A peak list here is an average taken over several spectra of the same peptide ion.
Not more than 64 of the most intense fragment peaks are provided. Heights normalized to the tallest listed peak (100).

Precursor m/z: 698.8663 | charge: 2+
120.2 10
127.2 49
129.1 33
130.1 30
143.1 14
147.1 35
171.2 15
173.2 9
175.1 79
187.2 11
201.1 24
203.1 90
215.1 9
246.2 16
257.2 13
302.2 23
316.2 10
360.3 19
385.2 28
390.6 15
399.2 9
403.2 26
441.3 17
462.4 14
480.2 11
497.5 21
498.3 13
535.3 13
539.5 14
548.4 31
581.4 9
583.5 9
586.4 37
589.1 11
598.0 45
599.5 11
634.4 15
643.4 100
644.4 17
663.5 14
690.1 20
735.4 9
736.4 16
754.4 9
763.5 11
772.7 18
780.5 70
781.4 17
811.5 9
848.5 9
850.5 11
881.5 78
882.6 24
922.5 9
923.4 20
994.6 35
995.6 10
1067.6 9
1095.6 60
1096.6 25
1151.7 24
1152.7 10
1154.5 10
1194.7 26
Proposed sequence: AMVTLTHGPENVK, confident
Modified residues: none | Theoretical neutral mass: 1395.7180 Da | Intensity explained: 70% | Backbone bonds with an ion: 11 of 12
Peak assignments: y6 at 643.4, b2 at 203.1, a2 at 175.1, y8 at 881.5, y7 at 780.5, y10 at 1095.6, y11(2+) at 598.0, y5 at 586.4, y1 at 147.1, y9 at 994.6, y1-H2O at 129.1, y10(2+) at 548.4, b4-H2O at 385.2, y11 at 1194.7, b4 at 403.2, y10 iso1 at 1096.6, y8 iso1 at 882.6, b11 at 1151.7, b3 at 302.2, parent-H2O(2+) at 690.1, y3 at 360.3, y6 iso1 at 644.4, y7 iso1 at 781.4, y8(2+) at 441.3, b7-H2O at 736.4, y2 at 246.2, y12(2+) at 663.5, b6-H2O at 599.5, b11 iso1 at 1152.7, y9 iso1 at 995.6, b8 at 811.5, b7 at 754.4

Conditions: Derived from Zea mays. Fragmentation technique: HCD. Fragment masses are of low resolution, good to about 0.5 m/z.